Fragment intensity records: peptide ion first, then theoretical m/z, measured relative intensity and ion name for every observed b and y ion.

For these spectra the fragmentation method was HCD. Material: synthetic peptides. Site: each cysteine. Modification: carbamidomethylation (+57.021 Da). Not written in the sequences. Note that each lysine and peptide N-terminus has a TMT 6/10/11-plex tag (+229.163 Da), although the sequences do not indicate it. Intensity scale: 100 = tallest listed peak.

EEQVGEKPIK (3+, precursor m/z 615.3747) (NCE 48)
359.213 62 b1
376.276 98 y1
472.339 12 y4(2+)
488.255 68 b2
489.360 14 y2
536.860 2 y5(2+)
565.371 8 y6(2+)
586.413 100 y3
614.905 4 y7(2+)
616.314 78 b3
629.856 8 b7(2+)
678.382 2 b8(2+)
715.382 24 b4
743.456 4 y9(2+)
772.404 19 b5
901.446 27 b6
943.670 2 y4
1129.734 3 y6

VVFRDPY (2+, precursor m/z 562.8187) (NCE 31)
279.134 19 y2
329.239 12 b1
366.242 10 b4(2+)
394.161 2 y3
423.755 100 b5(2+)
428.307 8 b2
472.282 2 b6(2+)
550.262 2 y4
575.375 7 b3
697.330 3 y5
796.399 17 y6

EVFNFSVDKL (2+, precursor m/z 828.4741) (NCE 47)
132.102 2 y1
359.213 100 b1
458.281 37 b2
489.360 25 y2
604.387 5 y3
605.350 15 b3
703.455 2 y4
719.393 16 b4
790.487 3 y5
866.461 4 b5
953.493 3 b6
1167.588 1 b8

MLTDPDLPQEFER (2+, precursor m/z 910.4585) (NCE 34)
175.119 18 y1
304.162 2 y2
361.211 31 b1
451.230 10 y3
474.295 20 b2
575.342 9 b3
580.273 2 y4
690.369 100 b4
805.384 14 y6
902.449 42 b6
918.468 73 y7
1015.533 16 b7
1033.495 2 y8
1130.548 87 y9
1240.645 2 b9
1245.575 4 y10
1346.622 7 y11
1369.687 3 b10
1459.706 7 y12
1645.798 2 b12

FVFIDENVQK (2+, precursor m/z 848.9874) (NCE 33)
376.276 59 y1
377.239 100 b1
476.307 77 b2
504.334 42 y2
603.403 14 y3
623.375 46 b3
717.446 16 y4
736.460 20 b4
846.488 31 y5
851.486 35 b5
961.515 22 y6
980.529 9 b6
1074.599 13 y7
1094.572 10 b7
1193.640 8 b8
1221.668 19 y8
1320.736 8 y9
1321.699 8 b9

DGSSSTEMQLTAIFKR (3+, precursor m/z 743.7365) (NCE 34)
175.119 74 y1
340.226 11 y3(2+)
345.197 54 b1
396.768 10 y4(2+)
402.219 11 b2
432.287 17 y5(2+)
482.811 24 y6(2+)
489.251 16 b3
532.377 8 y2
539.353 22 y7(2+)
576.283 16 b4
603.382 27 y8(2+)
663.315 23 b5
668.902 73 y9(2+)
679.445 28 y3
733.424 11 y10(2+)
764.362 27 b6
783.947 8 y11(2+)
792.529 20 y4
827.463 9 y12(2+)
863.566 26 y5
870.979 13 y13(2+)
893.405 100 b7
914.495 10 y14(2+)
943.006 48 y15(2+)
964.614 39 y6
1024.445 32 b8
1028.045 40 b15(2+)
1077.698 27 y7
1205.757 11 y8
1265.588 6 b10

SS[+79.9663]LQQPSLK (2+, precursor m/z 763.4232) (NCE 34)
317.202 21 b1
376.276 38 y1
484.201 6 b2
489.360 13 y2
576.392 7 y3
673.445 100 y4
725.343 10 b4
801.503 14 y5
853.402 14 b5
929.562 8 y6
1042.646 9 y7

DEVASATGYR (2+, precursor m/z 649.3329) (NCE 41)
175.119 100 y1
338.182 8 y2
345.197 58 b1
395.204 10 y3
474.240 69 b2
496.251 6 y4
567.289 13 y5
573.308 52 b3
644.345 56 b4
654.321 15 y6
725.358 24 y7
731.377 53 b5
802.414 27 b6
824.426 29 y8
903.462 10 b7
953.469 40 y9
960.484 15 b8

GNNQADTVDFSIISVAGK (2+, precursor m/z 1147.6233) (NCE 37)
287.192 13 b1
376.276 41 y1
401.235 19 b2
433.297 84 y2
504.334 97 y3
515.278 39 b3
603.403 31 y4
643.336 47 b4
690.435 78 y5
714.373 27 b5
803.519 43 y6
829.400 100 b6
916.603 12 y7
930.448 43 b7
1003.635 17 y8
1029.516 25 b8
1144.543 64 b9
1150.703 30 y9
1265.730 11 y10
1291.612 15 b10
1364.799 6 y11
1378.644 17 b11
1465.846 10 y12
1491.728 6 b12
1604.812 5 b13